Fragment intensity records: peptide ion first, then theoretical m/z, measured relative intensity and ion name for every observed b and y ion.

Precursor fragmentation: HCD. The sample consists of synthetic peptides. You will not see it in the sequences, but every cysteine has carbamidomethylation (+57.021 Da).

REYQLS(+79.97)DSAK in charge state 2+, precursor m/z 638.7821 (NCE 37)
147.113 100 y1
218.150 29 y2
286.151 9 b2
305.182 42 y3
449.214 16 b3
577.273 40 b4
690.357 13 b5

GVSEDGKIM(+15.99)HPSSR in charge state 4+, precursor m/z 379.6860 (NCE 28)
157.097 28 b2
175.119 6 y1
223.622 49 y4 2+
262.151 3 y2
292.151 6 y5 2+
343.515 11 y9 3+
349.183 18 y3
365.669 4 y6 2+
381.857 13 y10 3+
418.864 19 b12 3+
422.211 12 y7 2+
424.872 6 y11 3+
446.236 98 y4
447.875 8 b13 3+
453.882 66 y12 3+
486.258 7 y8 2+
514.769 37 y9 2+
572.282 100 y10 2+
583.295 26 y5
627.793 4 b12 2+
636.804 9 y11 2+
680.320 2 y12 2+
730.330 11 y6
843.414 9 y7

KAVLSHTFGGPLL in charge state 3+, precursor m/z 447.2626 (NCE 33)
132.102 65 y1
200.139 4 b2
245.186 4 y2
299.208 3 b3
318.695 3 b6 2+
369.219 10 b7 2+
412.292 3 b4
442.753 2 b8 2+
471.264 12 b9 2+
499.775 100 b10 2+
548.301 18 b11 2+
604.843 1 b12 2+
636.383 3 b6
737.430 3 b7
998.542 14 b10

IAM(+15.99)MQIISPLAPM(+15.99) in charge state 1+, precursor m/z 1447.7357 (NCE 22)
263.106 10 y2
334.143 2 y3
544.280 35 y5
591.263 7 b5
631.312 31 y6
704.347 19 b6
744.396 6 y7
817.431 22 b7
857.480 2 y8
904.463 26 b8
985.539 3 y9
1001.516 5 b9
1114.600 21 b10
1185.637 100 b11
1282.690 1 b12

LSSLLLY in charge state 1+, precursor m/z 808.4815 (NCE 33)
182.081 3 y1
201.123 23 b2
288.155 54 b3
295.165 10 y2
401.239 100 b4
408.249 3 y3
514.324 40 b5
627.408 5 b6